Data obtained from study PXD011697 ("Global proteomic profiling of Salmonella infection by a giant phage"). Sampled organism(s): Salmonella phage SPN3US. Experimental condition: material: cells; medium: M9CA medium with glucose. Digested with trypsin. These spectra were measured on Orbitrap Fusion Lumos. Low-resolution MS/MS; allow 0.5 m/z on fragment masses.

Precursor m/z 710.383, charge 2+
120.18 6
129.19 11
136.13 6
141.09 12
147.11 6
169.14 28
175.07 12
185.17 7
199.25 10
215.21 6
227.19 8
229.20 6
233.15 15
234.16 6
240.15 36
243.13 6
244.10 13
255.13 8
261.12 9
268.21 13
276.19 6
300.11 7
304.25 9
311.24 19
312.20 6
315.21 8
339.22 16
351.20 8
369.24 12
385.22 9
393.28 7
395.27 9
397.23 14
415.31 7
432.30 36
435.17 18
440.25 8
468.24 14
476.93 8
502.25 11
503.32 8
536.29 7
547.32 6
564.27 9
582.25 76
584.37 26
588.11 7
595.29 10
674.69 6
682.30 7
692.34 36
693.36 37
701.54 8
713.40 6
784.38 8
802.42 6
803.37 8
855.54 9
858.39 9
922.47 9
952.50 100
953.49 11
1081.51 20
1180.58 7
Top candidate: APAVEPAAQ(+0.98)PALGAR 90%
Chemical formula: C62H102N18O20
Calculated mass: 1418.7518 Da
Cleavages seen: 9 of 14
Precursor neutral mass: 1418.751 Da
Residues the ladder does not order: A1-P2, P10-A14
Ions assigned:
| m/z | ion |
|---|---|
| 952.50 | y10 |
| 240.15 | b3 |
| 169.14 | b2 |
| 584.37 | y6 |
| 1081.51 | y11 |
| 311.24 | a4 |
| 339.22 | b4 |
| 468.24 | b5 |
| 141.09 | a2 |
| 175.07 | y1 |
| 953.49 | y10 M+1 |
| 855.54 | y9 |
| 784.38 | y8 |
| 701.54 | prec-H2O^2 |
| 476.93 | y10^2 |
| 440.25 | a5 |
| 1180.58 | y12 |
| 713.40 | y7 |
| 547.32 | b6-H2O |
| 229.20 | y2-NH3 |